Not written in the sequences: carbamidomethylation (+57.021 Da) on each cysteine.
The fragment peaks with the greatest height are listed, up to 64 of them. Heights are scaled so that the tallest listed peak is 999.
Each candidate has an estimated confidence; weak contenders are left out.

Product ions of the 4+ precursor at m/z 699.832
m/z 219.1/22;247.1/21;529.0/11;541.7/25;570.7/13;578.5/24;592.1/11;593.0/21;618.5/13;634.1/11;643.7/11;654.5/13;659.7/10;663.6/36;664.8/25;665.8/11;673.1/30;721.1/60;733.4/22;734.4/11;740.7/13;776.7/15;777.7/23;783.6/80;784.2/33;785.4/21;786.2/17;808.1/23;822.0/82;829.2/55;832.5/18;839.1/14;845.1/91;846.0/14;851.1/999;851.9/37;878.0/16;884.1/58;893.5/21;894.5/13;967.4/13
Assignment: FVSDERYNESEDGLVSHVDGSVISR, probability 99%
Mods: none | Formula: C118H182N34O45 | Cleavages seen: 7 of 24 | Observed mass: 2795.299 Da | Order taken from the database: F1-V2, S3-D4, E5-N8, S10-E11, G13-V18, D19-R25
Peak labels: 733.4 [y7] | 663.6 [y13^2] | 721.1 [y14^2] | 829.2 [y16^2] | 893.5 [y17^2] | 783.6 [y21^3] | 851.1 [y23^3] | 247.1 [b2] | 219.1 [a2] | 845.1 [y23-18^3 or y23-17^3]

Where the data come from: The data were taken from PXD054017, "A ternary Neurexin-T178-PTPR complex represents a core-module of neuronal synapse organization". The study covers Mus musculus and Rattus norvegicus. Enzyme: trypsin. Fragmented using CID. Low-resolution MS/MS; allow 0.5 m/z on fragment masses.